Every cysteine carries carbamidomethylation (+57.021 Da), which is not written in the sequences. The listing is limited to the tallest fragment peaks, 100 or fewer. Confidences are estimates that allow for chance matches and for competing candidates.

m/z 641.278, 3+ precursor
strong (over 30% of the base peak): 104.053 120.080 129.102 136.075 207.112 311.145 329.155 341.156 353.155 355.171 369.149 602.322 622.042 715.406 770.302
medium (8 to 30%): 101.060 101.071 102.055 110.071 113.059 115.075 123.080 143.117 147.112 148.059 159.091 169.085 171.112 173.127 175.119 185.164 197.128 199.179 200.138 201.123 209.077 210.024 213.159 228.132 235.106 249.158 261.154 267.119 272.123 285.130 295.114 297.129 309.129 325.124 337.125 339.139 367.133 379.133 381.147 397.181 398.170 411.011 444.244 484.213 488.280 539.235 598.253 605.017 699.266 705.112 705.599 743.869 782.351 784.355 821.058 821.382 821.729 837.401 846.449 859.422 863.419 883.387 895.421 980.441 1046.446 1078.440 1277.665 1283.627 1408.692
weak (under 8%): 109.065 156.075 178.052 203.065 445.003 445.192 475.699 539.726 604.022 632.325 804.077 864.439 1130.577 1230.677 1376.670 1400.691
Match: FYSVPSFPECSSQCAR (low)
Measured neutral mass: 1920.812 Da
Assigned peaks: Q immonium (101.071) | E immonium (102.055) | F immonium (120.080) | Y immonium (136.075) | y1+ (175.119) | b2+ (311.145) | b3+ (398.170)

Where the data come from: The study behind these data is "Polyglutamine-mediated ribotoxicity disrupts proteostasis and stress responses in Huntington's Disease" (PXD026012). Organisms in this study: Homo sapiens and Mus musculus. Sample details: method: HCD, Orbitrap MS/MS peak list (MaxQuant). Enzyme: trypsin. Processing: isotope clusters collapsed and converted to charge 1; other peaks left as measured.